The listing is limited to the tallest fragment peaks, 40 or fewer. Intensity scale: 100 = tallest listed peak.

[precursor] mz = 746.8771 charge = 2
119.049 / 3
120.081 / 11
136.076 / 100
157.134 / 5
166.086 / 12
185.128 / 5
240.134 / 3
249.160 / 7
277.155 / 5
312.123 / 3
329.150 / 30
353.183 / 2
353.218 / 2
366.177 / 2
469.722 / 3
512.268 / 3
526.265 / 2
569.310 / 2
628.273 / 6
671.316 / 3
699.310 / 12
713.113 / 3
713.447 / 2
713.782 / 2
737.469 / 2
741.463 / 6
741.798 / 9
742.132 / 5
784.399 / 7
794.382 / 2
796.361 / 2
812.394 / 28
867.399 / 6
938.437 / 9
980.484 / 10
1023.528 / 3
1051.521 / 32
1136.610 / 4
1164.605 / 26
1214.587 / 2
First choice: IAN(deam)FDHLPAALYF (very likely)
PTMs: deamidation on N3
Explained intensity: 82%
Cleavages seen: 7 of 12
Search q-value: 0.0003
Source protein: Sll1530 protein (sll1530, P74357)
Residues: 374-386
Order not shown by the fragments: I1-A2, N3-H6, P8-A9
Fragment matches: imm(Y) at 136.076, b10 at 1051.521, y2 at 329.150, b7 at 812.394, b11 at 1164.605, b6 at 699.310, y1 at 166.086, imm(F) at 120.081, b9 at 980.484, a7 at 784.399, int(LY-28) at 249.160, b2 at 185.128, a2 at 157.134, int(LY) at 277.155, a11 at 1136.610, a6 at 671.316, int(PAA) at 240.134, a10 at 1023.528, int(DHL) at 366.177, int(LPAA) at 353.218, b7-18 at 794.382, b10(2+) at 526.265

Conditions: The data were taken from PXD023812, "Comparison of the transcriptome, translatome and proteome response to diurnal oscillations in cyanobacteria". Species of origin: Synechocystis sp. PCC 6803 substr. GT-I. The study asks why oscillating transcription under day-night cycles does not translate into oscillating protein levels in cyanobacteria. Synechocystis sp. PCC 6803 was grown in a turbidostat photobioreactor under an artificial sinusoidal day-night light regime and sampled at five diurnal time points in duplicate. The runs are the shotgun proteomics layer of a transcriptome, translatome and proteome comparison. Experimental condition: strain: PCC 6803 substrain GT-I; material: cells; medium: BG-11; setting: turbidostat photobioreactor, artificial day-night light regime, 7% CO2. The proteins were cleaved with trypsin. Measured on Q Exactive HF (HCD).